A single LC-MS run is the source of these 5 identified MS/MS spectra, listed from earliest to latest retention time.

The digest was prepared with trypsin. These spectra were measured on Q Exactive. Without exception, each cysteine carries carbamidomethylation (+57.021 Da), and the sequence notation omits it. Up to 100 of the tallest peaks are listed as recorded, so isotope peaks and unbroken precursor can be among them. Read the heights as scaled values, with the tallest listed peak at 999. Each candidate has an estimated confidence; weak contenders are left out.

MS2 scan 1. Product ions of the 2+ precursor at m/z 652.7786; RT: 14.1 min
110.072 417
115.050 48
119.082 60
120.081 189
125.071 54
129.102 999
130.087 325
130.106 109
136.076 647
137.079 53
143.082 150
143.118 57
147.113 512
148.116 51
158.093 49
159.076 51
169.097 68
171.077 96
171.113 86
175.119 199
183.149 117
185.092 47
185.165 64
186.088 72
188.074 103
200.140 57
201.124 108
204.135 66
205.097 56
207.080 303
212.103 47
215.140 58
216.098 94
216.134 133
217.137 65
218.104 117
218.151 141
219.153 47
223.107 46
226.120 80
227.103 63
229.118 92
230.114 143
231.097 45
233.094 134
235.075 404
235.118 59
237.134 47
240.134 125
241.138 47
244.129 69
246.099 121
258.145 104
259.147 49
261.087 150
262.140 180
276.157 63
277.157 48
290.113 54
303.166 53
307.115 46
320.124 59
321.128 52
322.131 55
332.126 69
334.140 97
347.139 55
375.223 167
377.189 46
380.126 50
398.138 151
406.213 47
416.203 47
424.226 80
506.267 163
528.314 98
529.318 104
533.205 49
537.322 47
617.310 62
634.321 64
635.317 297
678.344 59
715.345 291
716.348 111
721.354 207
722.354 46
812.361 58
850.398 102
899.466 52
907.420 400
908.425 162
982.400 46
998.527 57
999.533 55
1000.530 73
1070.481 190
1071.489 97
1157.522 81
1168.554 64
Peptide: M(ox)SYGESQMLDK
How sure: high
Peak labels: 129.102 y1-H2O | 136.076 imm. Y | 147.113 y1 | 235.075 b2 | 907.420 y8 | 130.087 y1-NH3 | 207.080 a2 | 721.354 y6 | 1070.481 y9 | 262.140 y2 | 375.223 y3 | 506.267 y4 | 908.425 y8 isotope | 398.138 b3 | 130.106 y1-H2O isotope | 850.398 y7 | 334.140 b3-CH4SO | 1071.489 y9 isotope | 171.077 b2-CH4SO | 1157.522 y10 | 244.129 y2-H2O | 634.321 y5 | 347.139 int. SQM | 137.079 imm. Y isotope | 148.116 y1 isotope | 380.126 b3-H2O | 722.354 y6 isotope

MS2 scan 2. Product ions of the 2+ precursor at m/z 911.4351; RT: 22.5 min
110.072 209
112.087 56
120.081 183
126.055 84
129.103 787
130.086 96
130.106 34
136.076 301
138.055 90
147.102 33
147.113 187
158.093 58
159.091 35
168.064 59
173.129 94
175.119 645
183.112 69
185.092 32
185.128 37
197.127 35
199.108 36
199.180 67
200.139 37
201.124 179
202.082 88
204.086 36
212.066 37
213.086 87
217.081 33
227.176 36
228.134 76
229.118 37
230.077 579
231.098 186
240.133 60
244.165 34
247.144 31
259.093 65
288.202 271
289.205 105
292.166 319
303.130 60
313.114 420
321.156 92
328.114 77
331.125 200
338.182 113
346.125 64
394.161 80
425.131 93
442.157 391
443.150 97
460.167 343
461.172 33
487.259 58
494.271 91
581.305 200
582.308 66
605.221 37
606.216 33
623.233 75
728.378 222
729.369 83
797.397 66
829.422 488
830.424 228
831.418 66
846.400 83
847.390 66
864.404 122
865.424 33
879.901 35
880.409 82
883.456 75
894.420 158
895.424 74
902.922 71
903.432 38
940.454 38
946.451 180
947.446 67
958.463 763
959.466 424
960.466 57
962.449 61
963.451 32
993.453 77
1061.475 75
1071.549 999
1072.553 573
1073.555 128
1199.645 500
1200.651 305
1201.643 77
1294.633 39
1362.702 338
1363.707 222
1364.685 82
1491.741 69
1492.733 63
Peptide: NDTEYKLETFSGVYR
How sure: high
Peak labels: 1071.549 y9 | 958.463 y8 | 175.119 y1 | 230.077 b2 | 1072.553 y9 isotope | 1199.645 y10 | 829.422 y7 | 959.466 y8 isotope | 313.114 b3-H2O | 442.157 b4-H2O | 460.167 b4 | 1362.702 y11 | 292.166 int. YK | 1200.651 y10 isotope | 136.076 imm. Y | 830.424 y7 isotope | 728.378 y6 | 1363.707 y11 isotope | 331.125 b3 | 581.305 y5 | 231.098 int. TE | 120.081 imm. F | 1073.555 y9 2nd isotope | 864.404 b7 | 338.182 y2 | 321.156 y2-NH3 | 494.271 y4 | 202.082 a2 | 213.086 int. TE-H2O | 846.400 b7-H2O | 394.161 int. TEY | 328.114 int. DTE-H2O | 993.453 b8 | 623.233 b5 | 902.922 precursor-NH3++ | 1491.741 y12 | 582.308 y5 isotope | 847.390 b7-NH3 | 346.125 int. DTE | 1492.733 y12 isotope | 303.130 a3 | 158.093 y1-NH3 | 960.466 y8 2nd isotope | 112.087 imm. R-NH3 | 940.454 y8-H2O | 605.221 b5-H2O | 212.066 b2-H2O | 461.172 b4 isotope | 217.081 int. DT

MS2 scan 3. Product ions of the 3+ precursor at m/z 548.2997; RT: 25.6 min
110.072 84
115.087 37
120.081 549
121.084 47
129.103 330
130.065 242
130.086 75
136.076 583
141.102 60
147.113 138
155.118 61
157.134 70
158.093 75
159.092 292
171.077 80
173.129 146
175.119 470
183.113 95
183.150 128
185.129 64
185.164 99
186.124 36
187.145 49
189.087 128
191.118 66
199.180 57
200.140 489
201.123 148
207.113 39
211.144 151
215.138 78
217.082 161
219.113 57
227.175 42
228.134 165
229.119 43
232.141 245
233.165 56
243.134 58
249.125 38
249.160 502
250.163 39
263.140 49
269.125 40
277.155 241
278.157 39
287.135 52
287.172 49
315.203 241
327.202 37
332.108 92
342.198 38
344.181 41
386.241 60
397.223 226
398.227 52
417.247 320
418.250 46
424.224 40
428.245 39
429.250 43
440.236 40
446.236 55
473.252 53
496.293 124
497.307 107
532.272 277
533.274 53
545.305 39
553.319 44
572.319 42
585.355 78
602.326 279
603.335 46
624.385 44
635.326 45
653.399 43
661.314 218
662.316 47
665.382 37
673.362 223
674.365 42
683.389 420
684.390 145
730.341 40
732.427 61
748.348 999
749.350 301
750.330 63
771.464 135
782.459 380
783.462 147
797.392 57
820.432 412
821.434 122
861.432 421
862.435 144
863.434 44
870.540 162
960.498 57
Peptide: TGKPLWVISEDLER
How sure: high
Peak labels: 748.348 y6 | 249.160 b5++ | 175.119 y1 | 861.432 y7 | 683.389 b6 | 782.459 b7 | 417.247 y3 | 749.350 y6 isotope | 159.092 imm. W | 532.272 y4 | 397.223 int. PLW | 661.314 y5 | 783.462 b7 isotope | 684.390 b6 isotope | 862.435 y7 isotope | 496.293 int. PLWV | 497.307 b5 | 332.108 int. SED | 158.093 y1-NH3 | 960.498 y8 | 533.274 y4 isotope | 398.227 int. PLW isotope | 287.135 y2-NH3 | 287.172 b3 | 662.316 y5 isotope | 418.250 y3 isotope | 863.434 y7 2nd isotope | 730.341 y6-H2O | 342.198 b6++ | 665.382 b6-H2O
Likely also present: YLFAGVVDGR (2+, m/z 548.79): 232.141 y2 | 277.155 b2 | 424.224 b3 | 446.236 y4 | 545.305 y5 | 602.326 y6 | 673.362 y7 | 820.432 y8

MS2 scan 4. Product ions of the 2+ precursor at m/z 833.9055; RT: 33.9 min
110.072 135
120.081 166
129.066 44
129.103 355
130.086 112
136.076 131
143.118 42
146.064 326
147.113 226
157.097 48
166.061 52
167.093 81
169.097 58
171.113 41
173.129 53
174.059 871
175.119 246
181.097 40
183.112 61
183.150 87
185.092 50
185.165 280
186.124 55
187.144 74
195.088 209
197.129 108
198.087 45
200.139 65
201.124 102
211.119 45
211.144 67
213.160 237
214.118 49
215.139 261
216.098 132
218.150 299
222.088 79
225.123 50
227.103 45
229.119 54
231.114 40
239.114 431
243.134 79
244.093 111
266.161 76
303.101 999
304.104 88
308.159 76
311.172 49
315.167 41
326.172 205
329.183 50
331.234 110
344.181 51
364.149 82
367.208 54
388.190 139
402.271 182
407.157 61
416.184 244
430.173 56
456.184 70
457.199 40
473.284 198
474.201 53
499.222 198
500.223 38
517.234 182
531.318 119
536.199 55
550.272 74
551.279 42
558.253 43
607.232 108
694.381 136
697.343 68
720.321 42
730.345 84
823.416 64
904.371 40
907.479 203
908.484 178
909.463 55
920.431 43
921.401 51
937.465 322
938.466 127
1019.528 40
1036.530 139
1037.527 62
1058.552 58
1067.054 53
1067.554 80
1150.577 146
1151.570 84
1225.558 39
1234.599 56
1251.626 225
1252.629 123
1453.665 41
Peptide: (ac)-MEITNVNEYEAIAK
How sure: high
Peak labels: 303.101 b2 | 174.059 b1 | 129.103 y1-H2O | 146.064 a1 | 937.465 y8 | 218.150 y2 | 215.139 int. IT | 416.184 b3 | 147.113 y1 | 1251.626 y11 | 326.172 int. EIT-H2O | 499.222 b4-H2O | 517.234 b4 | 402.271 y4 | 1150.577 y10 | 1036.530 y9 | 388.190 a3 | 694.381 y6 | 216.098 int. TN | 136.076 imm. Y | 938.466 y8 isotope | 1252.629 y11 isotope | 531.318 y5 | 130.086 y1-NH3 | 244.093 int. NE | 331.234 y3 | 197.129 int. IT-H2O | 201.124 y2-NH3 | 304.104 b2 isotope | 730.345 b6 | 1151.570 y10 isotope | 364.149 int. YEA | 243.134 int. EI | 187.144 int. IT-CO | 200.139 y2-H2O | 823.416 y7 | 1037.527 y9 isotope | 407.157 int. NEY | 1234.599 y11-NH3 | 186.124 int. NV-CO | 536.199 int. NEYE | 344.181 int. EIT | 329.183 int. ITN | 225.123 int. EI-H2O | 214.118 int. NV | 311.172 int. ITN-H2O | 198.087 int. TN-H2O | 920.431 y8-NH3 | 315.167 int. TNV | 500.223 b4-H2O isotope

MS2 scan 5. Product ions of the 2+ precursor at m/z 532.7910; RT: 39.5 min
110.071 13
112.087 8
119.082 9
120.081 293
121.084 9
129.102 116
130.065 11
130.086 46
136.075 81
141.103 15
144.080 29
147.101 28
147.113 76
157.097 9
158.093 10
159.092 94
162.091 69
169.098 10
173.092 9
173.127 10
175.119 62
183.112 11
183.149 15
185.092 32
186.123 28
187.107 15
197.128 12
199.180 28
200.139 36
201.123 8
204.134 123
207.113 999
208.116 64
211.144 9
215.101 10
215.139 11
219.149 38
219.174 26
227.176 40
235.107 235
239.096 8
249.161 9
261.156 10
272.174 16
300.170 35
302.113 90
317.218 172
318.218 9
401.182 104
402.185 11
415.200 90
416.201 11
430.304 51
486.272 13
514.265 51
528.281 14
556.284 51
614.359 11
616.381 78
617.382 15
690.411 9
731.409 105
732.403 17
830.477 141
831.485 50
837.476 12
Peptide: SFVDWLLGK
How sure: high
Peak labels: 207.113 a2 | 120.081 imm. F | 235.107 b2 | 317.218 y3 | 830.477 y7 | 204.134 y2 | 129.102 y1-H2O | 731.409 y6 | 401.182 int. VDW | 159.092 imm. W | 415.200 int. DWL | 302.113 int. DW | 616.381 y5 | 147.113 y1 | 208.116 a2 isotope | 430.304 y4 | 514.265 int. VDWL | 831.485 y7 isotope | 130.086 y1-NH3 | 227.176 int. LL | 300.170 int. WL | 186.123 y2-H2O | 199.180 int. LL-CO | 272.174 int. WL-CO | 617.382 y5 isotope | 187.107 y2-NH3 | 528.281 int. DWLL | 402.185 int. VDW isotope | 416.201 int. DWL isotope | 215.101 int. VD | 318.218 y3 isotope | 121.084 imm. F isotope